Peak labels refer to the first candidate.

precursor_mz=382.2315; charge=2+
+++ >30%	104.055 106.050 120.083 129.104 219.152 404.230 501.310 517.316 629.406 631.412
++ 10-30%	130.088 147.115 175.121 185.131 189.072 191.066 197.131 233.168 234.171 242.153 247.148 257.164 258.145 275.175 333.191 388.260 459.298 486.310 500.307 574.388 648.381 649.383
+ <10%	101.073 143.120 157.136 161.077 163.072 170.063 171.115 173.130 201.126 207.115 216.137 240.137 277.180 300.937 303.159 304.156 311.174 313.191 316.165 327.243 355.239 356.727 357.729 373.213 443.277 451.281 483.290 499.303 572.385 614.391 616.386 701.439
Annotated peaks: 517.316: y5, 120.083: immonium F, 219.152: a2, 404.230: y4, 247.148: b2, 175.121: y1, 333.191: y3, 616.386: y6, 499.303: y5-H2O, 316.165: y3-NH3
Possible identities:
1. FVIATGR (98%)
Bonds covered: 5 of 6
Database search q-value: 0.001
Order not fixed by the main ion series: T5-G6
Probable co-eluting peptide: MGIALQK, charge 2, m/z 380.73; its peaks: 147.115: y1, 189.072: b2, 275.175: y2, 388.260: y3, 459.298: y4, 572.385: y5, 629.406: y6

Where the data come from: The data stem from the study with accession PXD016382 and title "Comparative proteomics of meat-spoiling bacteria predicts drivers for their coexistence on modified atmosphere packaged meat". Proteins were subjected to digestion with trypsin. Instrument: Q Exactive HF-X (fragmentation by HCD).